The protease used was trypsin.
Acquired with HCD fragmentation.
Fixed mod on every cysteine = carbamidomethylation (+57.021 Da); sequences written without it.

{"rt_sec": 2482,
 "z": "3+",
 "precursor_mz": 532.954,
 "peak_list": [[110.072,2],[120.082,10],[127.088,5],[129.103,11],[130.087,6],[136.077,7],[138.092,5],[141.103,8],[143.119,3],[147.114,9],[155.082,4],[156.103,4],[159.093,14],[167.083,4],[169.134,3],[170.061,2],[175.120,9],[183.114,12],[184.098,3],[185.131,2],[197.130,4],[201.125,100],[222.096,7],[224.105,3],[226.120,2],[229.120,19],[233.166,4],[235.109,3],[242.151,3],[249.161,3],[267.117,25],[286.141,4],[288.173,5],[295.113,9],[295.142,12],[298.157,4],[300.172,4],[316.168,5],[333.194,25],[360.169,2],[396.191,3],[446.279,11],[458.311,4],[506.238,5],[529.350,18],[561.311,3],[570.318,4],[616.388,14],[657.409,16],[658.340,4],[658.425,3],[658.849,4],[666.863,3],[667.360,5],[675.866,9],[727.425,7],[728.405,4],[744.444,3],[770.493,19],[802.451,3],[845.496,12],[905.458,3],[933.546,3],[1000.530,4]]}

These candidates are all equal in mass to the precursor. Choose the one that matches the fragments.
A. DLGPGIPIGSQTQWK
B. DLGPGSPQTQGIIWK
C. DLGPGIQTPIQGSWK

Option B.

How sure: confident, 99%
Fragment assignments: a2 201.13; y2 333.19; b2 229.12; imm. W 159.09; y5 616.39; y7 845.50; y1-H2O 129.10; y3 446.28; y1 147.11; y13-H2O²⁺ 675.87; y1-NH3 130.09; GP-CO internal 127.09; y2-NH3 316.17; y10-H2O²⁺ 570.32; GP internal 155.08; b3 286.14; IW internal 300.17; y6 744.44; PQ internal 226.12